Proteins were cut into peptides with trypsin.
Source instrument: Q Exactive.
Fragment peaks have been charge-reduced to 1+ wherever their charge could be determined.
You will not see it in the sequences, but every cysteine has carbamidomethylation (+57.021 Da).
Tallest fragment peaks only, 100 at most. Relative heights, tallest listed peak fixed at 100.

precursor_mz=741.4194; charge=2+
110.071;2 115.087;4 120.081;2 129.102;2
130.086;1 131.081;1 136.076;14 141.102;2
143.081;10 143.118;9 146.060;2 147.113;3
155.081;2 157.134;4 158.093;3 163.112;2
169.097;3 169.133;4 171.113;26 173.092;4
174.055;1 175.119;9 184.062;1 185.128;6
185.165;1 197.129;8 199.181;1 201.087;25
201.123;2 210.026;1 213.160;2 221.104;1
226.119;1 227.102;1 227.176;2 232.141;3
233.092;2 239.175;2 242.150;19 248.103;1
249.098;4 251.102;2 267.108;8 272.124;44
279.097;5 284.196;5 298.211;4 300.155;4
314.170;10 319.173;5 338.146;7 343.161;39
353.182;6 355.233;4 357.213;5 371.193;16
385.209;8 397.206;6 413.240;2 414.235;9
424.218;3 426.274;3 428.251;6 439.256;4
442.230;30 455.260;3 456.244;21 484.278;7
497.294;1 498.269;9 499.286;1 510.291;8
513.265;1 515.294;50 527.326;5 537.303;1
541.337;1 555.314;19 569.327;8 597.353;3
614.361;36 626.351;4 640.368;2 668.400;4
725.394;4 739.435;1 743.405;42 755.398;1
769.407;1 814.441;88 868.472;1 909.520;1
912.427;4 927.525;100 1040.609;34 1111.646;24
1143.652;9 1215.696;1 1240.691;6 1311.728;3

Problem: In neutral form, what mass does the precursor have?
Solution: With 1.00728 as the proton mass, (m/z − 1.00728) × 2 = 1480.824 Da.

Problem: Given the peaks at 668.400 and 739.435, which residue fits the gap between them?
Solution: The two peaks differ by 71.035; this matches alanine (A), residue mass 71.037.

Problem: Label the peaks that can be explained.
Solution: {"y1": 175.119, "y2": 232.141, "y3": 319.173, "y5": 515.294, "y6": 614.361, "y7": 743.405, "y8": 814.441, "y9": 927.525, "y10": 1040.609, "y11": 1111.646, "y12": 1240.691, "y13": 1311.728, "b2": 171.113, "b3": 242.150, "b4": 371.193, "b5": 442.230, "b6": 555.314, "b7": 668.400, "b8": 739.435, "b9": 868.472, "y1-NH3": 158.093, "y5-NH3": 498.269, "y7-H2O": 725.394, "y9-H2O": 909.520, "y9-H2O^2": 455.260, "b4-H2O": 353.182, "b5-H2O": 424.218, "b6-H2O": 537.303, "a2": 143.118, "a5": 414.235, "int. AA-CO": 115.087, "int. AA": 143.081, "int. AI-CO": 157.134, "int. VP-CO": 169.133, "int. AE-CO": 173.092, "int. AI": 185.128, "int. VP": 197.129, "int. IL-CO": 199.181, "int. AE": 201.087, "int. IL": 227.176, "int. AAE": 272.124, "int. AIL": 298.211, "int. AEV": 300.155, "int. EAI": 314.170, "int. AAEA": 343.161, "int. AEAI": 385.209, "int. AEVP": 397.206, "int. LAEV": 413.240}

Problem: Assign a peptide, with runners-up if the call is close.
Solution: VAAEAILAEVPVSGR
Match confidence: very strong, 99%

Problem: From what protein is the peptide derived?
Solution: DNA-directed RNA polymerase subunit beta' (rpoC2, Q31N15), residues 419 to 433 (shared; other genes: 1).